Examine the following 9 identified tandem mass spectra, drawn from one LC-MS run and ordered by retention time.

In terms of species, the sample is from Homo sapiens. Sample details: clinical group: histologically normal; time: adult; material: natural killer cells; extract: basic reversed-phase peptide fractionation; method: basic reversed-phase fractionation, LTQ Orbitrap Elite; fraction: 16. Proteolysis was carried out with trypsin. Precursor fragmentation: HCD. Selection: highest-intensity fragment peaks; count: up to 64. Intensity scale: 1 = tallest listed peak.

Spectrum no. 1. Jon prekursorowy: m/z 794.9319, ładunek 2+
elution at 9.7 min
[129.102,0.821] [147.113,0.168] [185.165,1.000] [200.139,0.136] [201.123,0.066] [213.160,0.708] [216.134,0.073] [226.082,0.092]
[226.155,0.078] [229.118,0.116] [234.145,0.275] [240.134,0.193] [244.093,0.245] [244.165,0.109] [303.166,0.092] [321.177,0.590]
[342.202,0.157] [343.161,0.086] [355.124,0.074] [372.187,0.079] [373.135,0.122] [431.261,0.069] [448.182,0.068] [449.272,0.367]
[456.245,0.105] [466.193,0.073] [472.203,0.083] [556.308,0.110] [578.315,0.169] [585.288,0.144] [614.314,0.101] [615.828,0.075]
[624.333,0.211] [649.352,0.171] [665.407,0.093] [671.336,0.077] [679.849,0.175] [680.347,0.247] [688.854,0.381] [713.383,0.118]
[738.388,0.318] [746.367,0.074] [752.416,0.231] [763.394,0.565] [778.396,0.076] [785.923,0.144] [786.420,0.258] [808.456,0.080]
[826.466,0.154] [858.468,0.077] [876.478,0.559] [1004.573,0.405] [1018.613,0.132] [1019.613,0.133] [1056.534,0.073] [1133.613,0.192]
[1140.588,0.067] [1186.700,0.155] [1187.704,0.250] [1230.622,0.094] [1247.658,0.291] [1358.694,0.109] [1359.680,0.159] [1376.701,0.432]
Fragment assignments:
mz,ion
147.113,y1
234.145,y2
321.177,y3
449.272,y4
578.315,y5
649.352,y6
763.394,y7
876.478,y8
1004.573,y9
1133.613,y10
1247.658,y11
624.333,y11 2+
1376.701,y12
688.854,y12 2+
738.388,y13 2+
213.160,b2
342.202,b3
456.245,b4
585.288,b5
713.383,b6
826.466,b7
1140.588,b10
129.102,y1-H2O
216.134,y2-H2O
303.166,y3-H2O
431.261,y4-H2O
746.367,y7-NH3
858.468,y8-H2O
1230.622,y11-NH3
1358.694,y12-H2O
1359.680,y12-NH3
679.849,y12-H2O 2+
680.347,y12-NH3 2+
808.456,b7-H2O
185.165,a2
785.923,p-H2O 2+
786.420,p-NH3 2+
201.123,int(VE-CO)
226.082,int(EN-H2O)
229.118,int(VE)
244.093,int(EN)
343.161,int(VEN)
355.124,int(ENE-H2O)
372.187,int(NEK)
373.135,int(ENE)
472.203,int(VENE)
Peptide: IVENEKINAEKSSK
Estimated probability: 99%
Alternative assignments: n/a
Elemental formula: C67H117N19O25
Precursor mass error: +1.5 ppm
Cleavages seen: 13 of 13
Species: Homo sapiens

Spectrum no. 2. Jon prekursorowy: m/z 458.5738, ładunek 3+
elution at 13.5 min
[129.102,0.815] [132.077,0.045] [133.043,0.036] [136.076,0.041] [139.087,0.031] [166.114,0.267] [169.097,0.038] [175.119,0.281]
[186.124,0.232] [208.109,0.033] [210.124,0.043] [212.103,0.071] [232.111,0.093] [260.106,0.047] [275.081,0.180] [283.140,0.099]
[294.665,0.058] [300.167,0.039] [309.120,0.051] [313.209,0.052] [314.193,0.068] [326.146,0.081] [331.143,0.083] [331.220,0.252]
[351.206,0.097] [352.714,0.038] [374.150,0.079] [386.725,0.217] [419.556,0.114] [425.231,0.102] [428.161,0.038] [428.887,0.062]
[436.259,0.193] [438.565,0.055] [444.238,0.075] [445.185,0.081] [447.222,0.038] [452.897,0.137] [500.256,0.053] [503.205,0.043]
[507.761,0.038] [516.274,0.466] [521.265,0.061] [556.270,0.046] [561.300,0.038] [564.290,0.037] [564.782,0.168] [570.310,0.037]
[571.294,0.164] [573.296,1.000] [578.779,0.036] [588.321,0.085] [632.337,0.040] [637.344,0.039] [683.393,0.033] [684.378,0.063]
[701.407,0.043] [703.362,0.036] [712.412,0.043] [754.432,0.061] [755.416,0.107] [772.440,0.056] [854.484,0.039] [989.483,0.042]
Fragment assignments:
mz,ion
175.119,y1
331.220,y2
166.114,y2 2+
588.321,y5
294.665,y5 2+
701.407,y6
351.206,y6 2+
772.440,y7
386.725,y7 2+
436.259,y8 2+
516.274,y9 2+
573.296,y10 2+
637.344,y11 2+
425.231,y11 3+
503.205,b4
313.209,y2-H2O
314.193,y2-NH3
500.256,y4-NH3
570.310,y5-H2O
571.294,y5-NH3
683.393,y6-H2O
684.378,y6-NH3
754.432,y7-H2O
755.416,y7-NH3
854.484,y8-NH3
507.761,y9-NH3 2+
564.290,y10-H2O 2+
564.782,y10-NH3 2+
212.103,b2-NH3
326.146,b3-NH3
452.897,p-NH3 3+
232.111,int(C[+57.0215]V-CO)
260.106,int(C[+57.0215]V)
275.081,int(NC[+57.0215])
331.143,int(C[+57.0215]VA)
374.150,int(NC[+57.0215]V)
445.185,int(NC[+57.0215]VA)
133.043,Imm-C(cam)
Peptide: [+43.0058]-GKNC[+57.0215]VAIAADRR
Estimated probability: 99%
Alternative assignments: n/a
Elemental formula: C54H96N22O18S
Precursor mass error: +0.1 ppm
Cleavages seen: 9 of 11
Species: Homo sapiens

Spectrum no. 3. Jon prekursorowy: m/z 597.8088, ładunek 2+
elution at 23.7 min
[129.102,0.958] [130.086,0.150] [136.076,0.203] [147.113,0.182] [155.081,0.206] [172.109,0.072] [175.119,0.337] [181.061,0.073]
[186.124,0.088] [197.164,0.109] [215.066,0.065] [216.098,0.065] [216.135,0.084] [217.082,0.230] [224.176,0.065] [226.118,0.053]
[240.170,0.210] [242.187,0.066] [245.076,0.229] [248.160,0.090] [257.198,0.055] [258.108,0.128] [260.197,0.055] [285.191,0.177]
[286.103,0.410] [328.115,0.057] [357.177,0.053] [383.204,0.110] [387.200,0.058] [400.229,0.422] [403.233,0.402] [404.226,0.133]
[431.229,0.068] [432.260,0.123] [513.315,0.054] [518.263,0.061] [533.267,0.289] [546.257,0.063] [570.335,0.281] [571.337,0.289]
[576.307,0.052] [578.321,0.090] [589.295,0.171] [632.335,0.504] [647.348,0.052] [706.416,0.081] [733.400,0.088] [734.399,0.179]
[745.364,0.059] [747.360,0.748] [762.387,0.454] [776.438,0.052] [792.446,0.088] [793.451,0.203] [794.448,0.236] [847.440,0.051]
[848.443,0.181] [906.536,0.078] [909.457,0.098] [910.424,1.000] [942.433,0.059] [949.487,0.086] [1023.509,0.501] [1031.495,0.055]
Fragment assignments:
mz,ion
175.119,y1
404.226,y3
533.267,y4
632.335,y5
747.360,y6
910.424,y7
1023.509,y8
172.109,b1
285.191,b2
387.200,y3-NH3
431.229,b3-NH3
546.257,b4-NH3
257.198,a2
589.295,p-NH3 2+
357.177,int(VEQ)
136.076,Imm-Y
Peptide: [+43.0058]-KIYDVEQTR
Estimated probability: 99%
Alternative assignments: n/a
Elemental formula: C51H83N15O18
Precursor mass error: -0.8 ppm
Cleavages seen: 7 of 8
Species: Homo sapiens

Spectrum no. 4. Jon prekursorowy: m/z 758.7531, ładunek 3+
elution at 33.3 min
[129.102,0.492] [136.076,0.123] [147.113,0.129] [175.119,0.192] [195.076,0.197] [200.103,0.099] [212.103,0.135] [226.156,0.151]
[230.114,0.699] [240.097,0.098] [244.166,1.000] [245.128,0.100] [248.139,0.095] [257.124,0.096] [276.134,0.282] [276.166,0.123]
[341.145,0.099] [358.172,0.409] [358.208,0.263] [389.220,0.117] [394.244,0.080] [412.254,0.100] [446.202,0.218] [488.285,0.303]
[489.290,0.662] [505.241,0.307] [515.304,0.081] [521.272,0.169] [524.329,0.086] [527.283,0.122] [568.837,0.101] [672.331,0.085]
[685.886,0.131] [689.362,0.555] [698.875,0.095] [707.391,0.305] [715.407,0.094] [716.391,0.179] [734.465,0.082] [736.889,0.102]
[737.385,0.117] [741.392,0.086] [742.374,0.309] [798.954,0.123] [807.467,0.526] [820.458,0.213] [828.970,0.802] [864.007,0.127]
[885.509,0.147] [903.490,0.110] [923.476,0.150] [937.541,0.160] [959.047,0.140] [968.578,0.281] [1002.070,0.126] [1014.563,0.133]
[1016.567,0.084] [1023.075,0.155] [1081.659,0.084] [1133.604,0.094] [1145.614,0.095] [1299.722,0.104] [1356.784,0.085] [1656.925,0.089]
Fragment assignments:
mz,ion
147.113,y1
244.166,y2
358.208,y3
521.272,y4
689.362,y6
923.476,y8
1133.604,y10
1656.925,y14
828.970,y14 2+
885.509,y15 2+
1023.075,y17 2+
230.114,b2
358.172,b3
505.241,b4
129.102,y1-H2O
226.156,y2-H2O
672.331,y6-NH3
820.458,y14-NH3 2+
1014.563,y17-NH3 2+
212.103,b2-H2O
341.145,b3-NH3
248.139,int(QF-CO)
257.124,int(QQ)
276.134,int(QF)
389.220,int(QFI)
446.202,int(PAYN)
524.329,int(PVK[+43.0058]R)
734.465,int(PVK[+43.0058]RPI)
136.076,Imm-Y
Peptide: TQQFIPVK[+43.0058]RPIPHPAYNPK
Estimated probability: 99%
Alternative assignments: n/a
Elemental formula: C106H164N30O26
Precursor mass error: -2.6 ppm
Cleavages seen: 11 of 18

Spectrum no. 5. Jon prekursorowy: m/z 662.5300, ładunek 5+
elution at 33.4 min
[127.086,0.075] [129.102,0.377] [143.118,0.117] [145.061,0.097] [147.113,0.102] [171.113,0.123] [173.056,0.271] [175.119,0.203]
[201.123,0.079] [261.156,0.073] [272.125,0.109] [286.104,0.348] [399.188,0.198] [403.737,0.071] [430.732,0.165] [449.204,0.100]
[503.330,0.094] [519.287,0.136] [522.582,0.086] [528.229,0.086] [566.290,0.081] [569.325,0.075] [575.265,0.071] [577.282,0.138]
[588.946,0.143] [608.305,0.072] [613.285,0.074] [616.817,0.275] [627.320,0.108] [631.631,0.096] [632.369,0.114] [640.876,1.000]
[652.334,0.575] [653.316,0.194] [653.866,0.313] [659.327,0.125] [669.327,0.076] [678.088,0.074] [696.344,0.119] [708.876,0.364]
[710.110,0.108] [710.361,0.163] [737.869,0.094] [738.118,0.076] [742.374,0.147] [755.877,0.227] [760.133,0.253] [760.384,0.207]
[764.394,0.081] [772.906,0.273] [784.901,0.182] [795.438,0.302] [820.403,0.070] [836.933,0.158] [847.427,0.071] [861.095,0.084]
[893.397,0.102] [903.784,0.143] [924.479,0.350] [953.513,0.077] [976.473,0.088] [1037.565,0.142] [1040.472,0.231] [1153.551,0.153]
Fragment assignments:
mz,ion
175.119,y1
430.732,y7 2+
566.290,y10 2+
616.817,y11 2+
652.334,y12 2+
708.876,y13 2+
772.906,y14 2+
836.933,y15 2+
861.095,y23 3+
903.784,y24 3+
173.056,b1
272.125,b2
522.582,b13 3+
588.946,b15 3+
631.631,b16 3+
669.327,b17 3+
608.305,y11-NH3 2+
764.394,y14-NH3 2+
145.061,a1
Peptide: [+43.0058]-EVAEKQEATRQDHAQQLATAAEEREASLR
Estimated probability: 90%
Alternative assignments: n/a
Elemental formula: C134H222N46O52
Precursor mass error: -0.2 ppm
Cleavages seen: 13 of 28
Species: Homo sapiens

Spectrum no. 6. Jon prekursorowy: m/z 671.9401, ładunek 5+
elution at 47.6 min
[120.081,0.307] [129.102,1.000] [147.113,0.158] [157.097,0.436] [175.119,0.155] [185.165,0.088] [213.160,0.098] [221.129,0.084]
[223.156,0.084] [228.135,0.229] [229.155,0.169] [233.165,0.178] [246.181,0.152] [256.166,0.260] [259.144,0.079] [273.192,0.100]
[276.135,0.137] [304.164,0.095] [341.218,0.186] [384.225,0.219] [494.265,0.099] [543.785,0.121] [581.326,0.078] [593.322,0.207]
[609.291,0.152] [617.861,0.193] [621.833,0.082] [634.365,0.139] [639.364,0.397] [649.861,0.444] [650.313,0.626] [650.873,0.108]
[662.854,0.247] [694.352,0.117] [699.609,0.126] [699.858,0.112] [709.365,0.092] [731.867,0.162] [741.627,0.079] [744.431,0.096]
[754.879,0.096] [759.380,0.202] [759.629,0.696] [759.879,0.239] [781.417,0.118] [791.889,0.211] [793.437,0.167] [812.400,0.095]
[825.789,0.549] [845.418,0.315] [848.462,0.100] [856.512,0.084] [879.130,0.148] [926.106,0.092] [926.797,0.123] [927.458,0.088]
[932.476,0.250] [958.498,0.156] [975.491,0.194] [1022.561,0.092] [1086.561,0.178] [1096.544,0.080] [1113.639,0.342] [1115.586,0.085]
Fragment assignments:
mz,ion
147.113,y1
1115.586,y9
793.437,y21 3+
825.789,y22 3+
879.130,y23 3+
932.476,y24 3+
975.491,y25 3+
157.097,b1
304.164,b2
129.102,a1
228.135,int(IGG)
341.218,int(LIGG)
120.081,Imm-F
Peptide: [+43.0058]-LFQEC[+57.0215]C[+57.0215]PHSTDRVVLIGGKPDRVVEC[+57.0215]IK
Estimated probability: 90%
Alternative assignments: n/a
Elemental formula: C143H235N43O44S3
Precursor mass error: +0.2 ppm
Cleavages seen: 9 of 27
Species: Homo sapiens

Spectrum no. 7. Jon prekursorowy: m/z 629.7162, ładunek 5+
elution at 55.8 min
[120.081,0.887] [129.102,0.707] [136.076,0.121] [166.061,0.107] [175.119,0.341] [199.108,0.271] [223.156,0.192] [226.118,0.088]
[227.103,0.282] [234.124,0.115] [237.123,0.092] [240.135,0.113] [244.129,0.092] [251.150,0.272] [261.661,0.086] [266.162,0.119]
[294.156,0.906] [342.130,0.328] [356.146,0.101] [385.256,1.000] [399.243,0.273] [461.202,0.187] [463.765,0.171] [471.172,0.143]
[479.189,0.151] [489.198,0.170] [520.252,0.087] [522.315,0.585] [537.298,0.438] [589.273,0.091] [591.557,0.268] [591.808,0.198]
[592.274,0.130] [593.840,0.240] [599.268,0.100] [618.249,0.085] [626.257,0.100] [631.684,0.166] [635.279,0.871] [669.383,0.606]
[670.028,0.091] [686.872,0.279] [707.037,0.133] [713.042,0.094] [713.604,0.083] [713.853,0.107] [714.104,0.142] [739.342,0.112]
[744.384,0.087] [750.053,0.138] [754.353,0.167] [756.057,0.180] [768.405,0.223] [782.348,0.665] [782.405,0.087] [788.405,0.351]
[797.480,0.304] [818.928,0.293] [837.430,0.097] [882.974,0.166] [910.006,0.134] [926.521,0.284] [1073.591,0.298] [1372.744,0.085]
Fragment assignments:
mz,ion
175.119,y1
385.256,y3
522.315,y4
261.661,y4 2+
669.383,y5
797.480,y6
399.243,y6 2+
926.521,y7
463.765,y7 2+
1073.591,y8
537.298,y8 2+
593.840,y9 2+
1372.744,y11
686.872,y11 2+
768.405,y12 2+
818.928,y13 2+
882.974,y14 2+
631.684,y15 3+
670.028,y16 3+
713.042,y17 3+
756.057,y18 3+
788.405,y19 3+
837.430,y20 3+
294.156,b2
520.252,b4
635.279,b5
782.348,b6
129.102,a1
266.162,a2
754.353,a6
199.108,int(PE-CO)
227.103,int(PE)
244.129,int(DK)
342.130,int(PED)
356.146,int(PEE)
471.172,int(PEED)
479.189,int(HPED)
489.198,int(PEDF)
599.268,int(PEEDK)
120.081,Imm-F
136.076,Imm-Y
Peptide: [+43.0058]-LHPEDFPEEDKKTYGEIFEKFHPIR
Estimated probability: 99%
Alternative assignments: n/a
Elemental formula: C145H210N36O43
Precursor mass error: +3.0 ppm
Cleavages seen: 20 of 24
Species: Homo sapiens

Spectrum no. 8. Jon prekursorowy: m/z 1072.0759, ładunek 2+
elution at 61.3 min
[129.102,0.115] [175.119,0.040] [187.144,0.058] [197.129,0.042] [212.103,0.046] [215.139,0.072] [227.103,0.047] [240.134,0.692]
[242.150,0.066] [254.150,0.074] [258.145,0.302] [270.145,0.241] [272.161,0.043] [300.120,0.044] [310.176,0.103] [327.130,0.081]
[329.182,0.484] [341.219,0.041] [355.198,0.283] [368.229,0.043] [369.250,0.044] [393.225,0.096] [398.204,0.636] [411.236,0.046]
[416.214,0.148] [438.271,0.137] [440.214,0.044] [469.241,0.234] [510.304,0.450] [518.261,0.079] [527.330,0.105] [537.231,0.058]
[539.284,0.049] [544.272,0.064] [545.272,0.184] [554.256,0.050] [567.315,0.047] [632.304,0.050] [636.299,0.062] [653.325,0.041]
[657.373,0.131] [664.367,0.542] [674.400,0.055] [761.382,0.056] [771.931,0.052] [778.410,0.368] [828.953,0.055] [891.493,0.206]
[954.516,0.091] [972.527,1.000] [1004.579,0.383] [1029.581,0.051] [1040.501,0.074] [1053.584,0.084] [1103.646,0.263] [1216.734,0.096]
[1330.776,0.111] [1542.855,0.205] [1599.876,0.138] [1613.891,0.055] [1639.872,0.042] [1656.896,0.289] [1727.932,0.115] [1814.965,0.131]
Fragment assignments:
mz,ion
310.176,y2
438.271,y3
567.315,y4
664.367,y5
778.410,y6
891.493,y7
1004.579,y8
1103.646,y9
1216.734,y10
1330.776,y11
1542.855,y13
771.931,y13 2+
1599.876,y14
1656.896,y15
828.953,y15 2+
1727.932,y16
1814.965,y17
258.145,b2
329.182,b3
416.214,b4
544.272,b6
1040.501,b11
129.102,y1-H2O
761.382,y6-NH3
657.373,y11-NH3 2+
1639.872,y15-NH3
240.134,b2-H2O
398.204,b4-H2O
469.241,b5-H2O
212.103,int(NP)
227.103,int(PE)
254.150,int(LAS-H2O)
272.161,int(LAS)
327.130,int(PDN)
341.219,int(LLN)
355.198,int(PEK)
440.214,int(PDNL)
518.261,int(PEKY)
539.284,int(PDNLV)
Peptide: [+43.0058]-TLASAGGPDNLVLLNPEKYK
Estimated probability: 99%
Alternative assignments: n/a
Elemental formula: C95H155N25O31
Precursor mass error: +2.4 ppm
Cleavages seen: 16 of 19
Species: Homo sapiens

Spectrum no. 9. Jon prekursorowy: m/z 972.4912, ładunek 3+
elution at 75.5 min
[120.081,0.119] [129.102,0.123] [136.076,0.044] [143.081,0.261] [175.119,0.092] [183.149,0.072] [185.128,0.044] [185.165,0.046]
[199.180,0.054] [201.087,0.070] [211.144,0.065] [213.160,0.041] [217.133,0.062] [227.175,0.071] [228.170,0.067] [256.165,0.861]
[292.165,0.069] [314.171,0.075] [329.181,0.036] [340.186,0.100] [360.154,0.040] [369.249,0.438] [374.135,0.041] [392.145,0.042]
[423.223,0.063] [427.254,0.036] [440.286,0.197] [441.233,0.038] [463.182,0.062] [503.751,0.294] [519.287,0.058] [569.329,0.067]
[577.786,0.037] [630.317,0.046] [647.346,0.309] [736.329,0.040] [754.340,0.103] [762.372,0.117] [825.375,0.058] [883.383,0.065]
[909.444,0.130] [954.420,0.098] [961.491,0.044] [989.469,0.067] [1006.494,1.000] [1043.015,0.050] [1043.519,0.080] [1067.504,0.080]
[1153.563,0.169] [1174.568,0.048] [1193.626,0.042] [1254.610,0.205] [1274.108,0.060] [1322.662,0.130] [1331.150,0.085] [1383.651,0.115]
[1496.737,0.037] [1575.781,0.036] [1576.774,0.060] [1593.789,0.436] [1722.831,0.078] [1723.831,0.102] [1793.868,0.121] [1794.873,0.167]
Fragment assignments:
mz,ion
175.119,y1
519.287,y4
647.346,y5
762.372,y6
909.444,y7
1006.494,y8
503.751,y8 2+
1153.563,y9
1254.610,y10
1383.651,y11
1496.737,y12
1593.789,y13
1722.831,y14
1793.868,y15
961.491,y16 2+
1043.015,y17 2+
1274.108,y21 2+
143.081,b1
256.165,b2
369.249,b3
440.286,b4
569.329,b5
1193.626,b10
1322.662,b11
630.317,y5-NH3
989.469,y8-NH3
1575.781,y13-H2O
1576.774,y13-NH3
228.170,a2
183.149,int(PL-CO)
185.128,int(LA)
199.180,int(IL-CO)
201.087,int(AE)
211.144,int(PL)
227.175,int(IL)
292.165,int(YK)
314.171,int(LAE)
329.181,int(KAE)
340.186,int(EPL)
360.154,int(PFD)
374.135,int(EFD-H2O)
392.145,int(EFD)
427.254,int(ILAE)
441.233,int(PLET)
463.182,int(AEFD)
120.081,Imm-F
136.076,Imm-Y
1043.519,y17 2+ iso1
1723.831,y14 iso1
1794.873,y15 iso1
Peptide: [+43.0058]-VILAEFDYKAEPLETFPFDQSKER
Estimated probability: 99%
Alternative assignments: n/a
Elemental formula: C134H199N31O42
Precursor mass error: +4.4 ppm
Cleavages seen: 20 of 23
Species: Homo sapiens